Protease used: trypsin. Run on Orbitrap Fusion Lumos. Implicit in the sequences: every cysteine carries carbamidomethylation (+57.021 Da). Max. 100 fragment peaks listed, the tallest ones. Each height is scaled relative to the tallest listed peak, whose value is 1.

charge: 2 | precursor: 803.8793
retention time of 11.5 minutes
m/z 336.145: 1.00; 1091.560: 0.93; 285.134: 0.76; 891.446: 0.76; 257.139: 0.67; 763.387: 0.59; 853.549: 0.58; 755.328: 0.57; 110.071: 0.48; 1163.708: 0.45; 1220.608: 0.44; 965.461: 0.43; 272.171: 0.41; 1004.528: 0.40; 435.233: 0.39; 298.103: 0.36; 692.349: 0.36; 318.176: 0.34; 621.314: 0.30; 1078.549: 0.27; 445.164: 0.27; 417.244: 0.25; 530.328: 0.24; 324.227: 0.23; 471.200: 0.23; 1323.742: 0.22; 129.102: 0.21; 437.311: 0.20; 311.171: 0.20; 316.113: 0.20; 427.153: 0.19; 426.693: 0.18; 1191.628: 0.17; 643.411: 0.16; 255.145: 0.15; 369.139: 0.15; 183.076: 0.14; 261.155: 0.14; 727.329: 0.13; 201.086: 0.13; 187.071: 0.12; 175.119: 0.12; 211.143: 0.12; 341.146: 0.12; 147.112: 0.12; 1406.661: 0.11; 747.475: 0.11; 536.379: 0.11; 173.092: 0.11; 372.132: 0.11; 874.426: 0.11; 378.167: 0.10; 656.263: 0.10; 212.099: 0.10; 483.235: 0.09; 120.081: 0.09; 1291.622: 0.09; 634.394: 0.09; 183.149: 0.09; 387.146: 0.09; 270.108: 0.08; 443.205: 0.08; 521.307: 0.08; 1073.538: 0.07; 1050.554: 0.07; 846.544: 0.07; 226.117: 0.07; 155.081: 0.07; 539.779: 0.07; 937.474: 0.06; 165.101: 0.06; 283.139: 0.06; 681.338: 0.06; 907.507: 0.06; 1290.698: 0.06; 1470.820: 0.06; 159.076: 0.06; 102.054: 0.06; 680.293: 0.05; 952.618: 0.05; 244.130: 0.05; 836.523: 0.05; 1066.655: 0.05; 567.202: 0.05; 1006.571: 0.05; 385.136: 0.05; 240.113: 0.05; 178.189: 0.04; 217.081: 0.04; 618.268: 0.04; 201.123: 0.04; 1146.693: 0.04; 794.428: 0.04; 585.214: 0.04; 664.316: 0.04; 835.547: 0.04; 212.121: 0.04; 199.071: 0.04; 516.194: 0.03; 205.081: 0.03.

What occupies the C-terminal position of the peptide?
Arginine, i.e. R.

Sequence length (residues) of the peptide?
It has 14 residues.

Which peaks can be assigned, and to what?
175.119: y1; 272.171: y2; 435.233: y3; 621.314: y4; 692.349: y5; 763.387: y6; 891.446: y7; 1004.528: y8; 1091.560: y9; 1220.608: y10; 1406.661: y12; 201.086: b2; 316.113: b3; 387.146: b4; 516.194: b5; 255.145: y2-NH3; 874.426: y7-NH3; 183.076: b2-H2O; 298.103: b3-H2O; 369.139: b4-H2O; 585.214: b6-H2O; 102.054: a1; 173.092: a2

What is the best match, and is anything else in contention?
1. EADAESLQAAWYPR - 99%

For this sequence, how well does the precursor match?
Computed m/z 803.8784, giving +1.1 ppm error.